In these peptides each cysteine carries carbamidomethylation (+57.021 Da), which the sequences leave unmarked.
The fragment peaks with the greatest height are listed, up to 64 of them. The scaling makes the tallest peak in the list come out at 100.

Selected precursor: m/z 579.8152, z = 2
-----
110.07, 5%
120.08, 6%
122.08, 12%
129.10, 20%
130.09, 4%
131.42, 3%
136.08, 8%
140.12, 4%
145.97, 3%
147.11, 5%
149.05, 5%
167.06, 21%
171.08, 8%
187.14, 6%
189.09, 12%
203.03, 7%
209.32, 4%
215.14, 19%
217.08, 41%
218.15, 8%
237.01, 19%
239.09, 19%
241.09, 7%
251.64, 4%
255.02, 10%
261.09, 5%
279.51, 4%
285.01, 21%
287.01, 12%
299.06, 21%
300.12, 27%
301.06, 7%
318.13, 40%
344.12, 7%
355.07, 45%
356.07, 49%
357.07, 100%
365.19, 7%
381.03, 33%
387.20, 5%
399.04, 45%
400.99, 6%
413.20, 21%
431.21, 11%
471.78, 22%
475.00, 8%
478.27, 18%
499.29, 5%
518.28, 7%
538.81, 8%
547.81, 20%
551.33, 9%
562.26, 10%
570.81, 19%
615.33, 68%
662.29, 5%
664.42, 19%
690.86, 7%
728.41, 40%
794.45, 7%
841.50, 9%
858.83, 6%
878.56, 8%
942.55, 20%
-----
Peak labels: {"y(5)": 615.33, "b(2)": 217.08, "b(3)": 318.13, "y(6)": 728.41, "b(3)-H2O": 300.12, "y(8)++": 471.78, "b(4)-H2O": 413.20, "y(1)-H2O": 129.10, "y(8)": 942.55, "prec-CH4SO++": 547.81, "prec-H2O++": 570.81, "y(6)-CH4SO": 664.42, "y(4)": 478.27, "a(2)": 189.09, "b(4)": 431.21, "y(5)-CH4SO": 551.33, "y(7)": 841.50, "y(2)": 218.15, "b(7)": 794.45, "y(3)": 365.19, "y(1)": 147.11, "Imm-H": 110.07, "y(1)-NH3": 130.09}
Potential peptides:
1. TDTLIHLM(ox)AK [99%]
Modified residues: oxidation on M8
Calculated mass: 1157.6114 Da
Precursor error: +3.8 ppm
Matched intensity: 43%
Bonds covered: 8 of 9
Organism: Homo sapiens
Precursor neutral mass: 1157.616 Da

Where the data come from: The analysed material came from Homo sapiens. Peptides were fragmented with HCD.